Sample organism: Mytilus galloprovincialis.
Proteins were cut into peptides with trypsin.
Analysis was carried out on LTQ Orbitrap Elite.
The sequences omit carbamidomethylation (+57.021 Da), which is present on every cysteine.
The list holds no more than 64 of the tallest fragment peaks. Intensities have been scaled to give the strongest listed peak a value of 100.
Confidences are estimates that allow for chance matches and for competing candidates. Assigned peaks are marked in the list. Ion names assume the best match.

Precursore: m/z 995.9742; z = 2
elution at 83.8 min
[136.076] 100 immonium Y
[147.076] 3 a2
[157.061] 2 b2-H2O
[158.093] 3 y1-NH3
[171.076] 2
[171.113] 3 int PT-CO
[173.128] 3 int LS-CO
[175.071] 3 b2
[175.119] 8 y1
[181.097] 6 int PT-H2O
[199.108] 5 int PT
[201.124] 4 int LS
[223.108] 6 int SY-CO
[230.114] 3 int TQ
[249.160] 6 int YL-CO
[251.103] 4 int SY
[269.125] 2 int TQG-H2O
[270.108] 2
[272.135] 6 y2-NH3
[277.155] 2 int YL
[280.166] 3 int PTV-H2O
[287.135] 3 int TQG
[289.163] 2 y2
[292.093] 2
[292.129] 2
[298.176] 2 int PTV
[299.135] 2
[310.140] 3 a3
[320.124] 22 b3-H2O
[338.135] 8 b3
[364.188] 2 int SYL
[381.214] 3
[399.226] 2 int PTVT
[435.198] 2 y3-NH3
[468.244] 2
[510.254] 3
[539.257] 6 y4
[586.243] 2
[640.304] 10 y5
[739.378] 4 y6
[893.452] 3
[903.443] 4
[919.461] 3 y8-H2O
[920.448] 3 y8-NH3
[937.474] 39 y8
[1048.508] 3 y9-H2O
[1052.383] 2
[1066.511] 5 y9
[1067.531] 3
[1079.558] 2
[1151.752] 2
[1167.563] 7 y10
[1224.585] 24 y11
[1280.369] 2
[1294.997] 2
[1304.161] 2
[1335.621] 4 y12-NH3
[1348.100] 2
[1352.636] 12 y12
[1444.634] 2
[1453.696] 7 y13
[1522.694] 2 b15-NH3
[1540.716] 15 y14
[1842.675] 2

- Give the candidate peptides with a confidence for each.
  1) SSYLSTQGTEPTVTSYNR [99%]

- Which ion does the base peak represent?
  At m/z 136.076 the ion is immonium Y, which denotes the immonium ion of tyrosine.

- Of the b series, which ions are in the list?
  b2 and b3.

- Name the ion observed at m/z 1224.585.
  m/z 1224.585 is assigned as y11, that is, the last 11 residues (GTEPTVTSYNR), charge 1+.